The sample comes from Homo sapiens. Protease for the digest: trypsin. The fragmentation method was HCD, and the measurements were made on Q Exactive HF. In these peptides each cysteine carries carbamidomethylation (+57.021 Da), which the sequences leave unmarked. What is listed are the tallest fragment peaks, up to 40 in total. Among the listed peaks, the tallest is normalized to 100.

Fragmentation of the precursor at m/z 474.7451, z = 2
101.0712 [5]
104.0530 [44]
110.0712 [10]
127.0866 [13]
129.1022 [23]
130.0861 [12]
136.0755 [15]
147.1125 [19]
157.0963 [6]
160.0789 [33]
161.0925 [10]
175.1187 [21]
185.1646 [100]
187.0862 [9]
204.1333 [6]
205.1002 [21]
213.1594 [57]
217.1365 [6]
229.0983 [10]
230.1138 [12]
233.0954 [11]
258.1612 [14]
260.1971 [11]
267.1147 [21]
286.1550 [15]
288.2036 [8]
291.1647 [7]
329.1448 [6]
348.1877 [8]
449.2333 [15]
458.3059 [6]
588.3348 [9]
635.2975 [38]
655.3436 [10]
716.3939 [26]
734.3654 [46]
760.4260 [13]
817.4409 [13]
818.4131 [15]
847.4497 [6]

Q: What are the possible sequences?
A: MTGAAEQIK [high]

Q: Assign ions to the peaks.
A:
y_1	147.1125
y_2	260.1971
y_5	588.3348
y_7	716.3939
y_8	817.4409
b_2	233.0954
y_1-H2O	129.1022
y_1-NH3	130.0861
y_5-NH3++	286.1550
a_2	205.1002
int(TGA)	230.1138
int(AEQ)	329.1448
imm Q	101.0712
imm M	104.0530

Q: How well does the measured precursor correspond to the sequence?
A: Computed m/z 474.7446, giving +1.1 ppm error.

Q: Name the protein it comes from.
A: Translationally-controlled tumor protein (TPT1, P13693), residues 115 to 123 (shared; other genes: 1).

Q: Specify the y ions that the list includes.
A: y1, y2, y5, y7 and y8.